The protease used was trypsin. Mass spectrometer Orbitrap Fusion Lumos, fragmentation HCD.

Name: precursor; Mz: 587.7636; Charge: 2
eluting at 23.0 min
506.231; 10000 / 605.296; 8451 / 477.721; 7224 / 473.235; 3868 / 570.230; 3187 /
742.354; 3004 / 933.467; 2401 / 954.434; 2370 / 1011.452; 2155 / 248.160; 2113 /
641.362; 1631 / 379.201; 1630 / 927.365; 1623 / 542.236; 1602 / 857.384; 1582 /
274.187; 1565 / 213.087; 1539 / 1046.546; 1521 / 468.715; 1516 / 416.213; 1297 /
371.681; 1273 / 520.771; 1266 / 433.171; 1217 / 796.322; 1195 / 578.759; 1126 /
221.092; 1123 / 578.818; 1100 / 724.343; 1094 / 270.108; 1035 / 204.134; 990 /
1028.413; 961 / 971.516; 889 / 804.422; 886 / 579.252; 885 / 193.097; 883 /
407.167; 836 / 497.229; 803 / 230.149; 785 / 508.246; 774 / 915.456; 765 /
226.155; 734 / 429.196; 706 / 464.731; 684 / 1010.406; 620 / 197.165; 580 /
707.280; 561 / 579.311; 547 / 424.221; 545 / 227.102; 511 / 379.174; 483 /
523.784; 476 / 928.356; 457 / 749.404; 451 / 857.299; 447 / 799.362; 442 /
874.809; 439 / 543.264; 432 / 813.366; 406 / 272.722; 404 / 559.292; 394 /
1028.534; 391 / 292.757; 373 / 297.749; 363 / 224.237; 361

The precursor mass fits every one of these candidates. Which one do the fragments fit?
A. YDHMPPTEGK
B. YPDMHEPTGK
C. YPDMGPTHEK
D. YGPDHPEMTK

Answer: D

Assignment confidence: 99%
Identified fragments: 248.160 y2, 379.201 y3, 508.246 y4, 605.296 y5, 742.354 y6, 371.681 y6^2+, 857.384 y7, 429.196 y7^2+, 954.434 y8, 477.721 y8^2+, 1011.452 y9, 506.231 y9^2+, 221.092 b2, 433.171 b4, 570.230 b5, 796.322 b7, 927.365 b8, 1028.413 b9, 230.149 y2-H2O, 724.343 y6-H2O, 468.715 y8-H2O^2+, 497.229 y9-H2O^2+, 1010.406 b9-H2O, 193.097 a2, 542.236 a5, 578.759 p-H2O^2+, 579.252 p-NH3^2+, 213.087 int. PD, 227.102 int. PE, 270.108 int. GPD, 407.167 int. GPDH, 707.280 int. PDHPEM